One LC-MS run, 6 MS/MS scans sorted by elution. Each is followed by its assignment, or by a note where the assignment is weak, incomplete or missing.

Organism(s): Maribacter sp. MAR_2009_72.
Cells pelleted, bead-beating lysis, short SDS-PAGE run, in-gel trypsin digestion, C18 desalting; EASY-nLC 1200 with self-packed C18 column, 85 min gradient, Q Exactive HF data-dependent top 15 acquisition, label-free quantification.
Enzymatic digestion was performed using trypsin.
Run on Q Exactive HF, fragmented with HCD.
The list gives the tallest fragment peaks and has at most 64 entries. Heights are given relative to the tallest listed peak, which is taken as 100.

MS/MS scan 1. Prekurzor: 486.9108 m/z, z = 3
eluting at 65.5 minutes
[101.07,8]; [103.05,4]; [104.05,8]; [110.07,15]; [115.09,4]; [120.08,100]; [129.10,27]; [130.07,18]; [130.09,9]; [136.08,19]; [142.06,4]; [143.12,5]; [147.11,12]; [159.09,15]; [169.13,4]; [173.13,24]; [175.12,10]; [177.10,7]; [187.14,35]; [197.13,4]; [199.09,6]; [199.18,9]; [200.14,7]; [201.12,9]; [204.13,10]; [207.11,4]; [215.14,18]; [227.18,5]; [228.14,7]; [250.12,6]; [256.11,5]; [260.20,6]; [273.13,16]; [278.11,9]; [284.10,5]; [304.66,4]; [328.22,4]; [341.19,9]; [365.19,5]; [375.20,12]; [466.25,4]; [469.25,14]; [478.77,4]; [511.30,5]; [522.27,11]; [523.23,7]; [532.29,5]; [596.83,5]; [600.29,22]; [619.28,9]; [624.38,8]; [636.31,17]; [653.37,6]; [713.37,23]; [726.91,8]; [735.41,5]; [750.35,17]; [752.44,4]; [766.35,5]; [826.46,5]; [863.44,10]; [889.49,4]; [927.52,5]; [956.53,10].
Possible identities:
1) NYNIGLFNFGNGK as its M+1 isotope [98%]
Matched peaks:
147.11	y1
204.13	y2
375.20	y4
522.27	y5
636.31	y6
278.11	b2
129.10	y1-H2O
130.09	y1-NH3
619.28	y6-NH3
766.35	y7-NH3
250.12	a2
120.08	immonium F
136.08	immonium Y

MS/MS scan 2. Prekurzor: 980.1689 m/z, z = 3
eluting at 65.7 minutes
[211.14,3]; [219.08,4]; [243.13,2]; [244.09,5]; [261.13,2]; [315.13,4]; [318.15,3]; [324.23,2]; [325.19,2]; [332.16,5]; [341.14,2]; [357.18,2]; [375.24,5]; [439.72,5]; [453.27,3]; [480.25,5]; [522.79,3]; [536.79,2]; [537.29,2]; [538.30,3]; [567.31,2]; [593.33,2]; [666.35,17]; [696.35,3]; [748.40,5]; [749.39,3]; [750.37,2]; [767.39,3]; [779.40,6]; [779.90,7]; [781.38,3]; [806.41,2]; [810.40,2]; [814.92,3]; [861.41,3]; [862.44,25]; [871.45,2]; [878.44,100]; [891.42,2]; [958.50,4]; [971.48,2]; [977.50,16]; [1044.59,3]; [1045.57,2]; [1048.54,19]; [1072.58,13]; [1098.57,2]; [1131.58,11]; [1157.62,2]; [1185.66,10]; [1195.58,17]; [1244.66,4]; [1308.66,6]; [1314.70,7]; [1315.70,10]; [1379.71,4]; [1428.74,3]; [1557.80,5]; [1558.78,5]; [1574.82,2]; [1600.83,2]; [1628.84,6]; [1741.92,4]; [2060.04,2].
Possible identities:
1) TFRETLNPILENEAIM(ox)AVPDQYSIR as its M+2 isotope [99%]
Matched peaks:
375.24	y3
538.30	y4
666.35	y5
781.38	y6
878.44	y7
439.72	y7^2+
977.50	y8
1048.54	y9
1195.58	y10
1308.66	y11
1379.71	y12
748.40	b6
862.44	b7
480.25	b8^2+
1072.58	b9
536.79	b9^2+
1185.66	b10
593.33	b10^2+
1314.70	b11
1428.74	b12
1557.80	b13
779.40	b13^2+
1628.84	b14
814.92	b14^2+
1741.92	b15
861.41	y7-NH3
1131.58	y10-CH4SO
1244.66	y11-CH4SO
1315.70	y12-CH4SO
1558.78	y14-CH4SO
806.41	b14-NH3^2+
971.48	b17-H2O^2+
1044.59	a9
1600.83	a14
211.14	int PI
219.08	int M(ox)A
243.13	int LE
244.09	int EN
261.13	int IM(ox)
315.13	int NEA
318.15	int M(ox)AV
324.23	int PIL
325.19	int LNP
332.16	int AIM(ox)
341.14	int PDQ
357.18	int LEN
453.27	int PILE
567.31	int PILEN
696.35	int PILENE
537.29	b9^2+ iso1
779.90	b13^2+ iso1

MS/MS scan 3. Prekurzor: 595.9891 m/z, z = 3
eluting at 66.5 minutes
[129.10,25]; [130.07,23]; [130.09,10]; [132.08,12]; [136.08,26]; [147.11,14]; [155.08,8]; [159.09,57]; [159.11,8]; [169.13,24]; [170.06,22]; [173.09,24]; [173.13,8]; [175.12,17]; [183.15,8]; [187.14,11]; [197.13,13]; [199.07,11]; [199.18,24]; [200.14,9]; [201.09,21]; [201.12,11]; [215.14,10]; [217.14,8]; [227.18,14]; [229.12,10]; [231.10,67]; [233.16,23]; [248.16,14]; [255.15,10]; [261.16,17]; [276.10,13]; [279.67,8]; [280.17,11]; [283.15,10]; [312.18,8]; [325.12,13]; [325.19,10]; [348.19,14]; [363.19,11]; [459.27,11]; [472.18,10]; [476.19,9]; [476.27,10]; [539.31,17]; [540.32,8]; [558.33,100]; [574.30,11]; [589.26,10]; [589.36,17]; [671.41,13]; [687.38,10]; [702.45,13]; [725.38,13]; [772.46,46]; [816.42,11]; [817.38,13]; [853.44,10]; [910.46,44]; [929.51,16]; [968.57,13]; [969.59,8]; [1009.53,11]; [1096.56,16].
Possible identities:
1) AESGMILDPVTLPLNSK as its M+1 isotope [99%]
Matched peaks:
147.11	y1
348.19	y3
558.33	y5
279.67	y5^2+
671.41	y6
772.46	y7
968.57	y9
201.09	b2
589.26	b6
817.38	b8
129.10	y1-H2O
130.09	y1-NH3
540.32	y5-H2O
173.09	a2
276.10	int SGM
325.19	int PLN
280.17	y5^2+ iso1

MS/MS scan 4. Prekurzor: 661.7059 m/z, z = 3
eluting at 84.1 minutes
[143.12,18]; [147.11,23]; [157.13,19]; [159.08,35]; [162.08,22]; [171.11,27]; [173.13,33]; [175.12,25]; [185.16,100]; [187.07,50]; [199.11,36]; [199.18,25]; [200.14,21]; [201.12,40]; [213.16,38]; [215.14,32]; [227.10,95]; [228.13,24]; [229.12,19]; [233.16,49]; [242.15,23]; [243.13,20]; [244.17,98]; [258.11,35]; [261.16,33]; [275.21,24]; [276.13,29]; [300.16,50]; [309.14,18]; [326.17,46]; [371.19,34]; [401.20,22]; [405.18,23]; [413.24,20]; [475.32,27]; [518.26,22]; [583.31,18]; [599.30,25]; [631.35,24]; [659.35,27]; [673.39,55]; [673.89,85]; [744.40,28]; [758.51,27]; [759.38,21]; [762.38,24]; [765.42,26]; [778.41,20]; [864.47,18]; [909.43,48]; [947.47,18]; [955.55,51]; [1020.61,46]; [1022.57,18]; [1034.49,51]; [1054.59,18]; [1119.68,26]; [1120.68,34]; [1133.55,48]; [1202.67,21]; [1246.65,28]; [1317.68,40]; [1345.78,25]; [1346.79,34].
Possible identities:
1) DALTSILNTVN(deam)AEVIAIPK [55%]
Matched peaks:
147.11	y1
244.17	y2
955.55	y9
187.07	b2
300.16	b3
401.20	b4
583.31	b6-H2O
159.08	a2

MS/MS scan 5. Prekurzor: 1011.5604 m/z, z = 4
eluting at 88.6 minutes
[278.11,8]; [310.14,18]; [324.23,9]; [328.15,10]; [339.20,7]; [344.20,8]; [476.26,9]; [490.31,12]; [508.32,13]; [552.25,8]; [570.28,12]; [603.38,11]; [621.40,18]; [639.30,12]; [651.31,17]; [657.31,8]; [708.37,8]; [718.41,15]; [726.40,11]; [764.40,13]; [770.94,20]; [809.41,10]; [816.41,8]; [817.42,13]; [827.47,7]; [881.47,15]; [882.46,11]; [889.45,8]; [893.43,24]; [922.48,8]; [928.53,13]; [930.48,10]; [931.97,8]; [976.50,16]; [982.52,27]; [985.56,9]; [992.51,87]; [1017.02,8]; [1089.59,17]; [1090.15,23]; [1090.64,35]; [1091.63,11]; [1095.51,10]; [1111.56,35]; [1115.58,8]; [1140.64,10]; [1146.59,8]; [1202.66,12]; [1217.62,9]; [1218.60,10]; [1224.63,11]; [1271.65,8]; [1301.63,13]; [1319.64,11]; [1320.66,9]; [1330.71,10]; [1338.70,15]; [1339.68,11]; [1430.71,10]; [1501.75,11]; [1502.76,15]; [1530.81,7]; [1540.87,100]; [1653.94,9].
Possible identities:
1) DLADHVIEVPETLESLTPLLTTIPLQLLSYHIAVMR as its M+2 isotope [99%]
Matched peaks:
476.26	y4
726.40	y6
976.50	y8
1089.59	y9
1202.66	y10
1330.71	y11
1540.87	y13
770.94	y13^2+
1653.94	y14
827.47	y14^2+
928.53	y16^2+
1090.15	y19^2+
1140.64	y20^2+
552.25	b5
651.31	b6
764.40	b7
893.43	b8
992.51	b9
1218.60	b11
1319.64	b12
931.97	b17^2+
1301.63	b12-H2O
310.14	int PET-H2O
324.23	int PLL
328.15	int PET
339.20	int PLQ
570.28	int PETLE
657.31	int PETLES

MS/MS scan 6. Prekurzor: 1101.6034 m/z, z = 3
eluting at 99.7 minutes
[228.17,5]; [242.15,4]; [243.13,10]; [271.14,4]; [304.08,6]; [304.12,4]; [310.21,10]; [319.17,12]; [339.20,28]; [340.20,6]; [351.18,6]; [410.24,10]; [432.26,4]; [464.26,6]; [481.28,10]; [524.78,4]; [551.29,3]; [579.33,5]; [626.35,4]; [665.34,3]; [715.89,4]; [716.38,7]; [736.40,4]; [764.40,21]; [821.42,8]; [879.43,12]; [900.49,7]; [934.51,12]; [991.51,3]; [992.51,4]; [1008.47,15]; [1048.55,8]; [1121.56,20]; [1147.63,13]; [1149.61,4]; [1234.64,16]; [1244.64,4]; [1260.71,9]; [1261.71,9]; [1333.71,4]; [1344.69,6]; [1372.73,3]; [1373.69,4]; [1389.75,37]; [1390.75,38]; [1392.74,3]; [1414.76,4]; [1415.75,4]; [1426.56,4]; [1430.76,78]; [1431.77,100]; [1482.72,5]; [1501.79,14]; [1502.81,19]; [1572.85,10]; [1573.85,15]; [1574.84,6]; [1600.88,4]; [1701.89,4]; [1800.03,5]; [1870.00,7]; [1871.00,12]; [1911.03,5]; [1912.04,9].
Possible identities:
1) NVHLSGGVGIGGVLEPLQAAPVIIEDNAFIGSR as its M+3 isotope [80%]
2) NVHLSGGVGIGGVLEPLQ(deam)AAPVIIEDNAFIGSR as its M+2 isotope [20%]
Either deamidation, or the instrument picked a heavier isotope.
Matched peaks for the leading candidate:
319.17	y3
432.26	y4
579.33	y5
879.43	y8
1008.47	y9
1121.56	y10
1234.64	y11
1333.71	y12
1430.76	y13
715.89	y13^2+
1501.79	y14
1572.85	y15
1911.03	y18
351.18	b3
464.26	b4
551.29	b5
665.34	b7
764.40	b8
821.42	b9
934.51	b10
1048.55	b12
524.78	b12^2+
1147.63	b13
1260.71	b14
1389.75	b15
1870.00	b20
1372.73	b15-NH3
242.15	int LQ
243.13	int LE
271.14	int QAA
310.21	int PVI
339.20	int PLQ
410.24	int PLQA
481.28	int PLQAA
716.38	y13^2+ iso1
1261.71	b14 iso1
1390.75	b15 iso1
1431.77	y13 iso1
1573.85	y15 iso1
1871.00	b20 iso1
1912.04	y18 iso1